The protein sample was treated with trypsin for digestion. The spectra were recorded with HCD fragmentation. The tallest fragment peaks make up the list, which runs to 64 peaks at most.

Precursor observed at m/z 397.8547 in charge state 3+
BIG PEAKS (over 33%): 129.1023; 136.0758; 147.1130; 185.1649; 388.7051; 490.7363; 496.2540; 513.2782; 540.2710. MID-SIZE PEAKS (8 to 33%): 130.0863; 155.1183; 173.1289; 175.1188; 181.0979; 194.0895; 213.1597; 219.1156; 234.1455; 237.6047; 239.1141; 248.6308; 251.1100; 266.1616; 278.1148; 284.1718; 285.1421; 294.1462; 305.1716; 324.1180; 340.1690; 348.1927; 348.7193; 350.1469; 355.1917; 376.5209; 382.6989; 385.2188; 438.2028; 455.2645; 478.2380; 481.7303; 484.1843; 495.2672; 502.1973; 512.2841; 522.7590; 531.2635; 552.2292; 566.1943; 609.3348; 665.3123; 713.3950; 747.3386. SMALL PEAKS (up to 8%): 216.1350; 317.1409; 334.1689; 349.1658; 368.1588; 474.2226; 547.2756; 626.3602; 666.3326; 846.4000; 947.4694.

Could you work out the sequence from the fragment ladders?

From precursor m/z 397.8547 and charge 3+, the neutral mass comes to 1190.542 Da.

From a start of water plus a proton (19.018), the y ions read from the C-terminal end:
y1 147.1130: +128.0952 = K
y2 284.1718: +137.0588 = H
y3 385.2188: +101.0470 = T
y4 513.2782: +128.0594 = Q
y5 626.3602: +113.0820 = L/I
y6 713.3950: +87.0348 = S
y8 947.4694: +234.0744 = a gap, perhaps M(+15.99) + S
Between the last y ion and the whole peptide (MH+): 244.08 = a gap, perhaps D + E, or M(+15.99) + P

Sequence with mass gaps: (244.08 Da)(234.0744 Da)SLQTHK. L = Leu or Ile.

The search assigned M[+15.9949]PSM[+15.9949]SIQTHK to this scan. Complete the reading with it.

244.08 = M[+15.9949]P (calculated 244.088)
234.0744 = SM[+15.9949] (calculated 234.067)
Calculated mass 1190.542 Da; observed 1190.542 Da.

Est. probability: 99%
Assigned peaks: y1-H2O at 129.1023, y1-NH3 at 130.0863, y1 at 147.1130, b2-CH4SO at 181.0979, y4-NH3++ at 248.6308, y2-H2O at 266.1616, y2 at 284.1718, y5-NH3++ at 305.1716, y6-H2O++ at 348.1927, precursor-CH4SO+++ at 376.5209, y3 at 385.2188, y4-H2O at 495.2672, y4-NH3 at 496.2540, b5-CH4SO at 502.1973, y4 at 513.2782, y9++ at 522.7590, b5 at 566.1943, y5-NH3 at 609.3348, y5 at 626.3602, y6 at 713.3950, y8 at 947.4694